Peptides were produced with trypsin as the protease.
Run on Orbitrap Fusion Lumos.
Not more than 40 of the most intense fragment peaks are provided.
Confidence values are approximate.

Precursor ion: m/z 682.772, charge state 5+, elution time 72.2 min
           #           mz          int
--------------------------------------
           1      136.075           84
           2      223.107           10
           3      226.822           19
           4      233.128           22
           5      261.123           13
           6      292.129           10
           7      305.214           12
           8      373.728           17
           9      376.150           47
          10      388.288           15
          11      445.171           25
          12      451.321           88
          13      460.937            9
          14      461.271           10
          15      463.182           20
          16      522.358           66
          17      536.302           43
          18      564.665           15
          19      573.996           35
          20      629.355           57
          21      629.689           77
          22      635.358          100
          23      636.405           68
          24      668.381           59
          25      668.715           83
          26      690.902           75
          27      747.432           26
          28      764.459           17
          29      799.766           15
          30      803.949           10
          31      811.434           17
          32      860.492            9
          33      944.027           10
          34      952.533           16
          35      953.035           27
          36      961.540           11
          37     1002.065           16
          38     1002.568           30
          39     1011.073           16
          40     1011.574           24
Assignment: (+304.21)-FIMDK(+304.21)HPEITTVPYDSYQNAK(+304.21)
Match confidence: 99%
Modified residues: a TMTpro tag on the N-terminus, a TMTpro tag on K5 and a TMTpro tag on K21; Intensity explained: 62%
Fragment annotation:
ion	m/z
Imm-Y	136.075
int(PY-28)	233.128
int(PY)	261.123
int(YQ)	292.129
whole tag	305.214
int(PYD)	376.150
y1	451.321
b6^3	460.937
b6^3 iso1	461.271
int(PYDS)	463.182
y2	522.358
b8^3	536.302
b9^3	573.996
y3	636.405
b6^2	690.902
y4-17	747.432
y4	764.459
b8^2	803.949
b4	811.434
b9^2	860.492
b11-18^2	952.533
b11-17^2	953.035
b11^2	961.540
b12-18^2	1002.065
b12-17^2	1002.568
b12^2	1011.073
b12^2 iso1	1011.574